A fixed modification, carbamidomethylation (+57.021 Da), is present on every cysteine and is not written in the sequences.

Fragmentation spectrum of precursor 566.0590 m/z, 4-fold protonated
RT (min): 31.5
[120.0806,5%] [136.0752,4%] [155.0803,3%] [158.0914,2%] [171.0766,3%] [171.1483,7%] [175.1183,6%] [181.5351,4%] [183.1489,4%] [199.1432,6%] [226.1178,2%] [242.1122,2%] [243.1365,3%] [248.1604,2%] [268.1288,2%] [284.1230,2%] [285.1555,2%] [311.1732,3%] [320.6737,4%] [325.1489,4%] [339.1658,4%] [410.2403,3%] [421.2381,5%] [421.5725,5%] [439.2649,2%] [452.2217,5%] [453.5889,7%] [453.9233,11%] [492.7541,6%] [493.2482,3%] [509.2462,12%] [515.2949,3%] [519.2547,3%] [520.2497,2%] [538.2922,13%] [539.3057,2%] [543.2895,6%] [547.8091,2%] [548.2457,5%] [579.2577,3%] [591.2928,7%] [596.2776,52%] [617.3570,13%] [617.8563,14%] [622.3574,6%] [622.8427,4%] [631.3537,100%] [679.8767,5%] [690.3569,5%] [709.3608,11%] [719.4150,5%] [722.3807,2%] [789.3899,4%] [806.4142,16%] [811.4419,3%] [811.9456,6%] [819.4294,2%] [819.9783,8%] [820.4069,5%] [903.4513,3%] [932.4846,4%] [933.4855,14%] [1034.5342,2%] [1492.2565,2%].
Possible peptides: {"RKEEPPSLRPAPPPISGGGYR": "99%"}
Modified residues: none | Chemical formula: C100H161N31O29 | Explained intensity: 57% | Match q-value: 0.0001 | Protein: Fibrinogen beta chain (Fgb, Q8K0E8) | Protein positions: 42-62 | Species: Mus musculus | Observed mass: 2260.207 Da | Order not shown by the fragments: R1-E4, P6-A11, G18-Y20
Interpreted peaks: 631.35 b11 2+, 596.28 y6, 806.41 y8, 509.25 y5, 709.36 y7, 453.92 b12 3+ isotope, 453.59 b12 3+, 543.29 b4, 175.12 y1, 421.57 b11 3+ isotope, 421.24 b11 3+, 452.22 y4, 679.88 b12 2+, 320.67 b5 2+, 622.84 b11-NH3 2+, 789.39 y8-NH3, 136.08 Y immonium, 811.44 y16 2+, 515.29 a4, 158.09 y1-NH3

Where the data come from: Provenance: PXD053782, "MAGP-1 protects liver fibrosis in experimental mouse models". Organism: Mus musculus. The sample: material: liver extracellular matrix scaffold; genotype: wild type (Mfap2+/+ littermate); treatment: carbon tetrachloride (CCl4) injection; time: 8 weeks of CCl4; extract: decellularized insoluble matrix, in-solution digest. Digestion: trypsin. MS/MS on LTQ Orbitrap Elite, fragmentation by HCD.